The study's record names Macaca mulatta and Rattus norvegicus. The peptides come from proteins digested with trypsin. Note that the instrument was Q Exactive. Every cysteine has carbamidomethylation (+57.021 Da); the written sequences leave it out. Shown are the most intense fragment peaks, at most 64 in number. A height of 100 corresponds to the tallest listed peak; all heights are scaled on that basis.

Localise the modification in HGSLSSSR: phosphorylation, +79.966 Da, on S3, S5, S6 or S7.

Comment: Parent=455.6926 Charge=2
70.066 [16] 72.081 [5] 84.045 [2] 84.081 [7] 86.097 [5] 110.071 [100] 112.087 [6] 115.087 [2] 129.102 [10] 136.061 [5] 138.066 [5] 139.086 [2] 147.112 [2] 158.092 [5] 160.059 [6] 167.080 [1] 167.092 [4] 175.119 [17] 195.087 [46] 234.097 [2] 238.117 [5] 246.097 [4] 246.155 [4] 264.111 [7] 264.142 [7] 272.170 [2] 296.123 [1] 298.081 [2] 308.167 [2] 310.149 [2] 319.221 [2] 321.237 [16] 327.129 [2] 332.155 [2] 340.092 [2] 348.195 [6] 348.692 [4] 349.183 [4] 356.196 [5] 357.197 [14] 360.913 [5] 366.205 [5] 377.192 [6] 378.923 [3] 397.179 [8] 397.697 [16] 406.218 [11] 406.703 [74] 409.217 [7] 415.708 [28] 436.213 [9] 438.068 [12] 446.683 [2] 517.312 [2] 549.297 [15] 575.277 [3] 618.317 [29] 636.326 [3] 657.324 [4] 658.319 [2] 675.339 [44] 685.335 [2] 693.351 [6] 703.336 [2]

A modification at S3 accounts for y4 at 436.213 and y5 at 549.297, whereas one at S5 does not. There is a fit between y3 at 349.183, y4 at 436.213 and y5 at 549.297 and S3, and none between y3 at 349.183, y4 at 436.213 and y5 at 549.297 and S6. Agreement with y3 at 349.183, y4 at 436.213 and y5 at 549.297 is found for S3 but not for S7. S3 is the site: HGS[+79.9663]LSSSR.

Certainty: 99%
Peak annotations:
imm. L/I	86.097
imm. H	110.071
imm. R-NH3	112.087
y1-NH3	158.092
a2	167.092
y1	175.119
b2	195.087
b3-H3PO4	264.111
y3-NH3	332.155
y3	349.183
b4-H3PO4	377.192
precursor-H3PO4^2+	406.703
y4	436.213
precursor-H2O^2+	446.683
y5	549.297
y6-H3PO4	618.317
y7-H3PO4	675.339